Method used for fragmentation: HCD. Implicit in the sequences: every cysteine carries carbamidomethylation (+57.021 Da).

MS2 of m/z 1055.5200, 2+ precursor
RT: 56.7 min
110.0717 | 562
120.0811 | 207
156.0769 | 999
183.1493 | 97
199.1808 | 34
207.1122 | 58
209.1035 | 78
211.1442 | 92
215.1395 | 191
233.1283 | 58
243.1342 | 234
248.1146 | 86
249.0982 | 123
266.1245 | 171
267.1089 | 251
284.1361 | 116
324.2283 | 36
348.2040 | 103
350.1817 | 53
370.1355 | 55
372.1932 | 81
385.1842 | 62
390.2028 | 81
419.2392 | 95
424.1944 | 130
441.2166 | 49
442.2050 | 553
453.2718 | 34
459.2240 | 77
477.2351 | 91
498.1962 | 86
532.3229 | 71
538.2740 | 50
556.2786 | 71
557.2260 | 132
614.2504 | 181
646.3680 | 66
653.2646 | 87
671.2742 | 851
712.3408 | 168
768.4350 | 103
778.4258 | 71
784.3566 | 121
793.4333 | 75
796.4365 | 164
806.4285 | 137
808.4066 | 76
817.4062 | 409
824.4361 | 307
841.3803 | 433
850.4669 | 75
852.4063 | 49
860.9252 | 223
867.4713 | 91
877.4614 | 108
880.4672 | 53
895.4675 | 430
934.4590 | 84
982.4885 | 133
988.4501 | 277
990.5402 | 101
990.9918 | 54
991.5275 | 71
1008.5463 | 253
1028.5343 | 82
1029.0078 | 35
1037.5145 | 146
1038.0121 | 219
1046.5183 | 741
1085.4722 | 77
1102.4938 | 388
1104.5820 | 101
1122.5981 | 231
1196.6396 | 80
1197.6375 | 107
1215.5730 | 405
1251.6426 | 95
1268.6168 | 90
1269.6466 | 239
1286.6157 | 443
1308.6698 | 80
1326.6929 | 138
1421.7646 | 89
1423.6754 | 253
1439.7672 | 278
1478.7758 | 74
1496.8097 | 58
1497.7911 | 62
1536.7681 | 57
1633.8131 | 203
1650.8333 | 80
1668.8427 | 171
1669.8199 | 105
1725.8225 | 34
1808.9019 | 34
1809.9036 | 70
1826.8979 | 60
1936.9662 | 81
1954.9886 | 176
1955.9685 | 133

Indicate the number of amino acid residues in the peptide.
20 residues.

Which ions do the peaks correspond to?
- y1 +H, 156.0769
- y2 +Q, 284.1361
- y3 +T, 385.1842
- y4 +G, 442.2050
- y5 +D, 557.2260
- y6 +G, 614.2504
- y7 +G, 671.2742
- y8 +I, 784.3566
- y9 +G, 841.3803
- y10 +F, 988.4501
- y11 +N, 1102.4938
- y12 +L, 1215.5730
- y13 +A, 1286.6157
- y14 +H, 1423.6754
- y14^2, 712.3408
- y15 +L, 1536.7681
- y16 +P, 1633.8131
- y16^2, 817.4062
- y17^2 +S, 860.9252
- y18^2 +F, 934.4590
- y19^2 +L, 990.9918
- b2 +EL, 243.1342
- b3 +F, 390.2028
- b4 +S, 477.2351
- b7 +PLH, 824.4361
- b8 +A, 895.4675
- b9 +L, 1008.5463
- b10 +N, 1122.5981
- b12 +FG, 1326.6929
- b13 +I, 1439.7672
- b16 +GGD, 1668.8427
- b18 +GT, 1826.8979
- b19 +Q, 1954.9886
- y2-H2O, 266.1245
- y2-NH3, 267.1089
- y4-H2O, 424.1944
- y7-H2O, 653.2646
- y11-NH3, 1085.4722
- y13-H2O, 1268.6168
- y16-H2O^2, 808.4066
- y17-NH3^2, 852.4063
- y19-NH3^2, 982.4885
- b3-H2O, 372.1932
- b4-H2O, 459.2240
- b5-H2O, 556.2786
- b7-H2O, 806.4285
- b8-H2O, 877.4614
- b9-H2O, 990.5402
- b10-H2O, 1104.5820
- b11-H2O, 1251.6426
- b12-H2O, 1308.6698
- b13-H2O, 1421.7646
- b14-H2O, 1478.7758
- b16-H2O, 1650.8333
- b18-H2O, 1808.9019
- b18-NH3, 1809.9036
- b19-H2O, 1936.9662
- a2, 215.1395
- a7, 796.4365
- a8, 867.4713
- precursor-H2O^2, 1046.5183
- internal-PL-CO, 183.1493
- internal-HA, 209.1035
- internal-PL, 211.1442
- internal-PLH, 348.2040
- internal-PLHA, 419.2392
- internal-PLHAL, 532.3229
- internal-PLHALN, 646.3680
- immonium H, 110.0717
- immonium F, 120.0811

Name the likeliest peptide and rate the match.
ELFSPLHALNFGIGGDGTQH (very strong, 99%)